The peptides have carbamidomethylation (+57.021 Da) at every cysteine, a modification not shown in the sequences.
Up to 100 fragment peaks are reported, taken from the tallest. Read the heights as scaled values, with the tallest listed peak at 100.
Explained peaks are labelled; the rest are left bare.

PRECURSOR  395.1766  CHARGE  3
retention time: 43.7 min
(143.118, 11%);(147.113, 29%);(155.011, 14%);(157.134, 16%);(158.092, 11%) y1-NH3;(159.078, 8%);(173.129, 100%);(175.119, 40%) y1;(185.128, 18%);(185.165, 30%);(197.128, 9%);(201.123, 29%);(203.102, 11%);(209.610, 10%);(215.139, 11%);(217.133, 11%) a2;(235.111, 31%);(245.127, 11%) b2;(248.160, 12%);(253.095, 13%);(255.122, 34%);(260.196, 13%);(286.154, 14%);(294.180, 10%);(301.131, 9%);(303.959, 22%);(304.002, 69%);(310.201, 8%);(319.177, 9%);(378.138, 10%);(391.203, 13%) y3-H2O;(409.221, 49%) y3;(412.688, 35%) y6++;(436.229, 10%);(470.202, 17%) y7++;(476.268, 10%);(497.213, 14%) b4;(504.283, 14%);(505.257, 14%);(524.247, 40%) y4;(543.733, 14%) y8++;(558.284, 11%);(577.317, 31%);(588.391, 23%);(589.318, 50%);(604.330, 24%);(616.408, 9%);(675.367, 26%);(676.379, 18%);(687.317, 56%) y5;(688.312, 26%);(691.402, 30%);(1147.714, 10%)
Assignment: PFDHYDFSR
Certainty: 99%
Elemental formula: C55H70N14O16
Calculated mass: 1182.5094 Da
Precursor error: -1.2 ppm
Explained intensity: 27%
Bonds covered: 7 of 8
Measured neutral mass: 1182.508 Da

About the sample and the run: Biological source: Bos taurus. Experimental condition: material: hypothalamic arcuate nucleus. Digestion enzyme: trypsin. These are HCD spectra acquired on Q Exactive HF.